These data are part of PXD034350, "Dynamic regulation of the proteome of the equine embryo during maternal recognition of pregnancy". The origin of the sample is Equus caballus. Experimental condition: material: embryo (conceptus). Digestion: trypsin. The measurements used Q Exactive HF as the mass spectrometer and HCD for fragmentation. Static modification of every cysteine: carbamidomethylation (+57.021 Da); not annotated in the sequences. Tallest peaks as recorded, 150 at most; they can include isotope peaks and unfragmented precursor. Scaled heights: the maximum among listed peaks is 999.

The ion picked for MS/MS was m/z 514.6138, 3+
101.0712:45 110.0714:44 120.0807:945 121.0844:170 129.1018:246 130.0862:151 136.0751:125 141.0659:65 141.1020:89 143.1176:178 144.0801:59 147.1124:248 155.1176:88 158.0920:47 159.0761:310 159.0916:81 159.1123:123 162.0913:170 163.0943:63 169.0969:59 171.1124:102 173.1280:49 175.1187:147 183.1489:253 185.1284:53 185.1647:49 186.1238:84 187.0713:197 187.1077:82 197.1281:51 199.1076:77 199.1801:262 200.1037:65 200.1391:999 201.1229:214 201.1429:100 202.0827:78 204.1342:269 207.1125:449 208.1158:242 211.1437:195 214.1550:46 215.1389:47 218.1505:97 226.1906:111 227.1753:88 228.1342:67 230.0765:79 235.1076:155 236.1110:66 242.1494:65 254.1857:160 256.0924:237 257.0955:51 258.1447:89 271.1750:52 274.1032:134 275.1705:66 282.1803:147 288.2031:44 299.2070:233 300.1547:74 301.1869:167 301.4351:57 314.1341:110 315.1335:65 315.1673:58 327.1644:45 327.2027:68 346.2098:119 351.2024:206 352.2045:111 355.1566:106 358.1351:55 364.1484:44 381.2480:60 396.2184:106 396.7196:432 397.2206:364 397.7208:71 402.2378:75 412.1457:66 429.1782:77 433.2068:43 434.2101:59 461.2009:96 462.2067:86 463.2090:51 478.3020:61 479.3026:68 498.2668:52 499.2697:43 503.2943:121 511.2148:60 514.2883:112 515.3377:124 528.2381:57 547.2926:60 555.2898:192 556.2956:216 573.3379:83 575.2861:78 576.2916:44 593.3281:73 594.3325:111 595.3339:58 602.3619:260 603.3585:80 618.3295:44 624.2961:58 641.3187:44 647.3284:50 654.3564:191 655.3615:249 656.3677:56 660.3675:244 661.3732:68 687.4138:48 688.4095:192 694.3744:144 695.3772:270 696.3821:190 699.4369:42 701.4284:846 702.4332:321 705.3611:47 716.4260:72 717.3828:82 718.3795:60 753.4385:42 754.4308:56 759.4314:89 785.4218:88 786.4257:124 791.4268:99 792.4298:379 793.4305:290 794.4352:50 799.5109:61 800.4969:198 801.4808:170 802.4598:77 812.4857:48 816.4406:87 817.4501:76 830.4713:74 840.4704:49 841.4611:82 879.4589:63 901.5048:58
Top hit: NDGAAVLAAVSNIAQK [highly likely]
Modifications: none; Chemical formula: C65H112N20O23; Theoretical neutral mass: 1540.8209 Da; Mass error: -0.9 ppm; Explained intensity: 11%; Bonds covered: 12 of 15; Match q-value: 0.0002; Neutral mass: 1540.820 Da
What each peak is: y1 +K 147.1124, y2 +Q 275.1705, y3 +A 346.2098, y5 +NI 573.3379, y6 +S 660.3675, y7 +V 759.4314, y8 +A 830.4713, y9 +A 901.5048, b2 +ND 230.0765, b4 +GA 358.1351, b5 +A 429.1782, b6 +V 528.2381, b7 +L 641.3187, y1-H2O 129.1018, y1-NH3 130.0862, y2-NH3 258.1447, b5-NH3 412.1457, b6-NH3 511.2148, b7-NH3 624.2961, a2 202.0827, Q immonium 101.0712, y6+i 661.3732
Probably co-isolated: FSPTDFLAK/2 at m/z 513.27, with y2 218.1505, b2 235.1076, b4 433.2068, y4 478.3020, y5 593.3281, y6 694.3744, y7 791.4268